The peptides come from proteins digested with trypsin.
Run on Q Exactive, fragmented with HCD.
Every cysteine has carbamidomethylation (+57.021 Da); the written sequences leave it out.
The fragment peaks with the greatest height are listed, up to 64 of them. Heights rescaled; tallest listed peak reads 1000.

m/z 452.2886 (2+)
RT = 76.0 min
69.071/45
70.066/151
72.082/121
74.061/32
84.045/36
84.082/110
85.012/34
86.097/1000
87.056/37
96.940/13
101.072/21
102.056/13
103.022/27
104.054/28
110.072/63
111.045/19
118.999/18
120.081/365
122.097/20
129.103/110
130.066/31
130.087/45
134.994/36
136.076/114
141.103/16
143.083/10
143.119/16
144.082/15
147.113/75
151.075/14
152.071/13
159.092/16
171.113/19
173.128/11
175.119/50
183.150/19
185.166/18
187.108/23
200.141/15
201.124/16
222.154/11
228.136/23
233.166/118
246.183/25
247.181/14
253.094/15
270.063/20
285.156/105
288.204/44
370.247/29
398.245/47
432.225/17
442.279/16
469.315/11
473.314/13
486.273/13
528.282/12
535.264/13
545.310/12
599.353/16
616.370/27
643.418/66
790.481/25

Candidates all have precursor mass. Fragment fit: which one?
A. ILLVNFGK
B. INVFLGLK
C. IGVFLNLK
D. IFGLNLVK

D fits best.

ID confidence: 0.99
Explained peaks: 72.082 is imm(V), 84.082 is imm(K-NH3), 86.097 is imm(L/I), 87.056 is imm(N), 120.081 is imm(F), 129.103 is y1-H2O, 130.087 is y1-NH3, 143.119 is int GL-CO, 147.113 is y1, 171.113 is int GL, 200.141 is int LN-CO, 228.136 is int LN, 233.166 is a2, 246.183 is y2, 285.156 is int GLN, 398.245 is int GLNL, 432.225 is int FGLN, 473.314 is y4, 528.282 is b5-NH3, 545.310 is b5, 643.418 is y6, 790.481 is y7